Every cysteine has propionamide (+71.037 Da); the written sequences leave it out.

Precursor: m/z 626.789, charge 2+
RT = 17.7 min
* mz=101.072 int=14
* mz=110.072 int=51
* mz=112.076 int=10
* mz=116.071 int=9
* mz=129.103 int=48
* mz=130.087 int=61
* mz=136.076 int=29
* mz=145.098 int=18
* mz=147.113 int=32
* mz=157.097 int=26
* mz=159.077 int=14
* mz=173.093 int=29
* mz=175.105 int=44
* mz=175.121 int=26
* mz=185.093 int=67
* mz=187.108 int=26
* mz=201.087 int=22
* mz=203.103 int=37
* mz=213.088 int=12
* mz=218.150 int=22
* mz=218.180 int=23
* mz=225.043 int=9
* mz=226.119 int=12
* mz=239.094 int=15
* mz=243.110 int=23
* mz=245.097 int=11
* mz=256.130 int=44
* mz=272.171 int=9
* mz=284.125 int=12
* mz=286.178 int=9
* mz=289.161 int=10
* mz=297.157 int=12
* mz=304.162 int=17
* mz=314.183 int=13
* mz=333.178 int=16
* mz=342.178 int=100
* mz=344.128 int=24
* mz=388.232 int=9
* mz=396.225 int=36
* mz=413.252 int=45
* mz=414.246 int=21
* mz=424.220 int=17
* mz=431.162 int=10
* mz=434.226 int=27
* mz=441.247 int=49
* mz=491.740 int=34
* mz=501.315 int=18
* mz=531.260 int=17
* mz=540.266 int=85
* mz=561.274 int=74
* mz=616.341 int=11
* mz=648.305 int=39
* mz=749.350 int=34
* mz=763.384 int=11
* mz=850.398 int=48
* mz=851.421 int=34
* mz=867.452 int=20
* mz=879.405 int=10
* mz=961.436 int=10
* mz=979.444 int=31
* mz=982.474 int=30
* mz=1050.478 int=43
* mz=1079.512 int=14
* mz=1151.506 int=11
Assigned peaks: y1 = 147.11, y2 = 218.15, y3 = 333.18, y5 = 561.27, y6 = 648.31, y7 = 749.35, y8 = 850.40, y9 = 979.44, y10 = 1050.48, b2 = 203.10, y1-H2O = 129.10, y1-NH3 = 130.09, y9-H2O = 961.44, b2-H2O = 185.09, b3-H2O = 256.13, a2 = 175.11, int PMD = 344.13, int SPMD = 431.16
Possible identities: {"TTAETTSPMDAK": "almost certain"}
PTMs: none; Molecular formula: C50H85N13O22S; Share of listed intensity explained: 39%; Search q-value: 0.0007; Measured neutral mass: 1251.563 Da; Cleavage: one end was not made by the enzyme

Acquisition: For digestion, trypsin was used. What were the spectra measured on? Q Exactive.